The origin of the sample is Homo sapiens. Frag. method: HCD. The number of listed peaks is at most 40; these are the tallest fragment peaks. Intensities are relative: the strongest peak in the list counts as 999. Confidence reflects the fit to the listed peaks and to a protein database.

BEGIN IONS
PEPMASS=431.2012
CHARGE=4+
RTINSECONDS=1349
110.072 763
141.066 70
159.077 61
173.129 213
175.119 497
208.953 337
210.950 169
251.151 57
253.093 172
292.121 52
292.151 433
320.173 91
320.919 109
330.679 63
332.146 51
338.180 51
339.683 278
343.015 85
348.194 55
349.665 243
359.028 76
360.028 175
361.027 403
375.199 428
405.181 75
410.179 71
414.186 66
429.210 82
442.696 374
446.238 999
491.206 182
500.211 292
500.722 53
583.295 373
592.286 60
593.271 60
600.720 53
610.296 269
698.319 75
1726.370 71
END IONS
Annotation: 175.119 -> y1+ | 375.199 -> y3+ | 446.238 -> y4+ | 583.295 -> y5+ | 292.151 -> y5++ | 698.319 -> y6+ | 349.665 -> y6++ | 414.186 -> y7++ | 442.696 -> y8++ | 500.211 -> y9++ | 338.180 -> b3+ | 610.296 -> b6+ | 429.210 -> y4-NH3+ | 405.181 -> y7-H2O++ | 491.206 -> y9-H2O++ | 320.173 -> b3-H2O+ | 592.286 -> b6-H2O+ | 593.271 -> b6-NH3+ | 173.129 -> a2+ | 141.066 -> internal TG-H2O | 159.077 -> internal TG | 251.151 -> internal LH | 253.093 -> internal DH | 410.179 -> internal HTGN | 110.072 -> H immonium
Interpretation: SLHTGNLDGEDHAAER
ID confidence: 99%
Calculated mass: 1720.7765 Da | Intensity explained: 75% | Bond coverage: 10 of 15 | Organism: Homo sapiens | Order not shown by the fragments: S1-H3, T4-N6, A14-E15